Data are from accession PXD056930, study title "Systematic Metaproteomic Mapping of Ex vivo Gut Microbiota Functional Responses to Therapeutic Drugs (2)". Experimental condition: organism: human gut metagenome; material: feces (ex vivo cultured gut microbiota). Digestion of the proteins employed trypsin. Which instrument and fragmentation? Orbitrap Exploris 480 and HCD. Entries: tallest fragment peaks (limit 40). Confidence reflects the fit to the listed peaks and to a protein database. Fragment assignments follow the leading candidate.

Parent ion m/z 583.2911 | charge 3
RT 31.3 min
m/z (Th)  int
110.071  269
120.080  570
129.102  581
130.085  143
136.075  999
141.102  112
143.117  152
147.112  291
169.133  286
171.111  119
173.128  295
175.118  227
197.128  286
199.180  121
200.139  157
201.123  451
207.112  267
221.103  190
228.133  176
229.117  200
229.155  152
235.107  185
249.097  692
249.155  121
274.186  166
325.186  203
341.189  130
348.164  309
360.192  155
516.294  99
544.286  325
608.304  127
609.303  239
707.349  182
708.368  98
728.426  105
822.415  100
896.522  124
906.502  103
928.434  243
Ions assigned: {"imm Y": 136.075, "b2": 249.097, "y1-18": 129.102, "b5": 544.286, "b3": 348.164, "y1": 147.112, "imm H": 110.071, "y8": 928.434, "a2": 221.103, "b6": 707.349, "int. PVY": 360.192, "y1-17": 130.085, "y3": 341.189, "a5": 516.294}
Ranked matches:
1) [Gln->pyro-Glu]-QHVPVYINENMVGHK [almost certain]
Chemical formula: C78H118N22O22S; Calculated mass: 1746.8512 Da; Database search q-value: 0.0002; Observed mass: 1746.851 Da